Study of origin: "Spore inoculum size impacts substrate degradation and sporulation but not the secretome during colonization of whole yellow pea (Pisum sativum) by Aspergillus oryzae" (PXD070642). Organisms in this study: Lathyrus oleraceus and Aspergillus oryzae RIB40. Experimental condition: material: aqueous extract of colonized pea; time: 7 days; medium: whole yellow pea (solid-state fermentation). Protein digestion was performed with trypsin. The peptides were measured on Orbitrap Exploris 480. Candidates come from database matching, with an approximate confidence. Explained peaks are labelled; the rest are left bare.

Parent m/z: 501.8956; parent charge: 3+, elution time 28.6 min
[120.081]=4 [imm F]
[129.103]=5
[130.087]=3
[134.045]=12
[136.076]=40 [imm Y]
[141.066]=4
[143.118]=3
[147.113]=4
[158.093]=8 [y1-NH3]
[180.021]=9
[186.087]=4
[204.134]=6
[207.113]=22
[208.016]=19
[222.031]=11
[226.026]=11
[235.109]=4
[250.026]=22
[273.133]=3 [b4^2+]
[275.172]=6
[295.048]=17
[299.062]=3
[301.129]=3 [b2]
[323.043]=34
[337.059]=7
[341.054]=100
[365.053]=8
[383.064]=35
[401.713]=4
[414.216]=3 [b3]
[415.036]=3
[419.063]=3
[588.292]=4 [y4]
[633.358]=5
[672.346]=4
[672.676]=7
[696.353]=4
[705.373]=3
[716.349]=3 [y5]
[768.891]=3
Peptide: HYIMNEQEHFR
Conf.: 0.99
Other contenders: -
Modifications: none
Calculated mass: 1502.6725 Da
Error: -5.0 ppm
Intensity explained: 15%
Backbone bonds with an ion: 5 of 10
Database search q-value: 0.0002
Species: Aspergillus oryzae
Precursor neutral mass: 1502.665 Da